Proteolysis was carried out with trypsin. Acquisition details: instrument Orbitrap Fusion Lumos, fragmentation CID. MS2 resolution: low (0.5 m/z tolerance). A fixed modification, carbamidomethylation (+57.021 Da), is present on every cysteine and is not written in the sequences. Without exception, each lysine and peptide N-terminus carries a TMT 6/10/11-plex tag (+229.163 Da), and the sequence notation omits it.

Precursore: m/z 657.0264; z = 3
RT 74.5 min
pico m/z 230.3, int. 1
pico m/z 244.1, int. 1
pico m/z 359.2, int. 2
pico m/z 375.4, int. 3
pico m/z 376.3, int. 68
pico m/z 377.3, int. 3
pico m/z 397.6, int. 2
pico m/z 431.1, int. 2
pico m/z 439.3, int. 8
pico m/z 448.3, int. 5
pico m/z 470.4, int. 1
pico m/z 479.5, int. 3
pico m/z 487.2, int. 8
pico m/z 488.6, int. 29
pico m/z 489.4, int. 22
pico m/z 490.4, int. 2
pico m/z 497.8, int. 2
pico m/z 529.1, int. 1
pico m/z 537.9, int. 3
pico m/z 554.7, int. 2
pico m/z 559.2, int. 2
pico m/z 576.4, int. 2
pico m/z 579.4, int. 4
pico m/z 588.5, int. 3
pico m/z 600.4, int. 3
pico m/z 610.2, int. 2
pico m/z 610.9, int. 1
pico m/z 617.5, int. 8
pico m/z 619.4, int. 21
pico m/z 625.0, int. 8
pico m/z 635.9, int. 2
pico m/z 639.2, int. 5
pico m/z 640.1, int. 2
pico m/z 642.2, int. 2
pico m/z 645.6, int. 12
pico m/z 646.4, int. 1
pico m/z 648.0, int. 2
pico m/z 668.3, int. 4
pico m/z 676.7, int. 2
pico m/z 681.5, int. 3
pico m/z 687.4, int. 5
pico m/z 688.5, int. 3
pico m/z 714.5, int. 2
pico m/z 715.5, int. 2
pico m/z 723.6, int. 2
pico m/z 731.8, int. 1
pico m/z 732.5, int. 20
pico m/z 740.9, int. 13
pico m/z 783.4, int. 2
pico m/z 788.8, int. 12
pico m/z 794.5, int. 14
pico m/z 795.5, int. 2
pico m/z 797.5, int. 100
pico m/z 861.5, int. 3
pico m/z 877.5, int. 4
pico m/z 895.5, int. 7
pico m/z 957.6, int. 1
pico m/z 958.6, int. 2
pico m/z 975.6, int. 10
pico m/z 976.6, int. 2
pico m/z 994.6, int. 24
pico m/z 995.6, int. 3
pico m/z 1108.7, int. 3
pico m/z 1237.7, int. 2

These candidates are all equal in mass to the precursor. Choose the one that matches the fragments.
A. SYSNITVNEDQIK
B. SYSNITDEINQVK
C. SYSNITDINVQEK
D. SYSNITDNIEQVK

Option A. Ion types: b and y; matched: 16 for A, 7 for B, 8 for C and 8 for D.

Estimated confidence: high
Matched peaks: 376.3 [y1], 489.4 [y2], 617.5 [y3], 732.5 [y4], 861.5 [y5], 975.6 [y6], 488.6 [y6++], 537.9 [y7++], 588.5 [y8++], 681.5 [b4], 794.5 [b5], 895.5 [b6], 448.3 [b6++], 994.6 [b7], 497.8 [b7++], 1108.7 [b8], 1237.7 [b9], 619.4 [b9++], 740.9 [b11++], 797.5 [b12++], 600.4 [y3-NH3], 579.4 [y8-H2O++], 635.9 [y9-H2O++], 877.5 [b6-H2O], 439.3 [b6-H2O++], 788.8 [b12-H2O++], 377.3 [y1 isotope], 490.4 [y2 isotope], 795.5 [b5 isotope], 995.6 [b7 isotope]